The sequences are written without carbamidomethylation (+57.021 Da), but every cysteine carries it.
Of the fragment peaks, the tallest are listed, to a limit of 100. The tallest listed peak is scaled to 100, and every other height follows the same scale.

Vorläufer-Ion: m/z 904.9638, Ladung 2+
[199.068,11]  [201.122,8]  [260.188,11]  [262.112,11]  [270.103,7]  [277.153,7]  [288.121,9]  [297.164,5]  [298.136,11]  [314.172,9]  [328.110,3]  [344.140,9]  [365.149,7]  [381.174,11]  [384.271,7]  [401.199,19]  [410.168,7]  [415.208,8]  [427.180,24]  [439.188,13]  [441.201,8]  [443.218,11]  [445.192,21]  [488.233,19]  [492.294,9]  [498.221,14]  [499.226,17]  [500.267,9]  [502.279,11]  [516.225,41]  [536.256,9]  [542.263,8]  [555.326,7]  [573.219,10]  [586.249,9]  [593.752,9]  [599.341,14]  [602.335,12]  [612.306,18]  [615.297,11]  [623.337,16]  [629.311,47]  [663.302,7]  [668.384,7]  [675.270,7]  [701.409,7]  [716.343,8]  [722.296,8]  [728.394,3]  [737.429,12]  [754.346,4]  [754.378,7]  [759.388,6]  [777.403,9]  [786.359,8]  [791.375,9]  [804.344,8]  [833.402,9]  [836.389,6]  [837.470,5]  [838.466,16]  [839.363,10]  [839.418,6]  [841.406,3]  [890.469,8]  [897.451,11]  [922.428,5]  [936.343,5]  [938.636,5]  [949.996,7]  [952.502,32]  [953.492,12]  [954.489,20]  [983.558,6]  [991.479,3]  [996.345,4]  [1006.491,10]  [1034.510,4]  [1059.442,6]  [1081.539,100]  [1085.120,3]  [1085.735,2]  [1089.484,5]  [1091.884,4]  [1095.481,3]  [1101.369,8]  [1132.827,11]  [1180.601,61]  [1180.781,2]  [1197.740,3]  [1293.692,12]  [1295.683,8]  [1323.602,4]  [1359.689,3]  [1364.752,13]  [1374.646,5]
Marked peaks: [(623.34, "y5"), (837.47, "y7 +TL"), (952.50, "y8 +D"), (1081.54, "y9 +E"), (1180.60, "y10 +V"), (1293.69, "y11 +L"), (1364.75, "y12 +A"), (445.19, "b4"), (516.23, "b5 +A"), (629.31, "b6 +L"), (728.39, "b7 +V"), (298.14, "b3-H2O"), (427.18, "b4-H2O"), (498.22, "b5-H2O"), (839.42, "b8-H2O"), (201.12, "a2"), (488.23, "a5"), (288.12, "internal SEA"), (314.17, "internal EAL"), (401.20, "internal SEAL")]
Likeliest peptide: EVSEALVEDTLTDFLK (high, 90%)
Elemental formula: C80H129N17O30
Backbone bonds with an ion: 7 of 15
Source protein: Dynein axonemal heavy chain 3 (Dnah3, Q8BW94)
Location: 1264-1279
Species: Mus musculus
Measured neutral mass: 1807.913 Da

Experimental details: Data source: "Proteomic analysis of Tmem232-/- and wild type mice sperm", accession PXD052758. Species: Mus musculus. The peptides come from proteins digested with trypsin. Note that the instrument was timsTOF Pro. Multiply charged fragments may be listed at their singly charged m/z, since the data were charge-deconvoluted.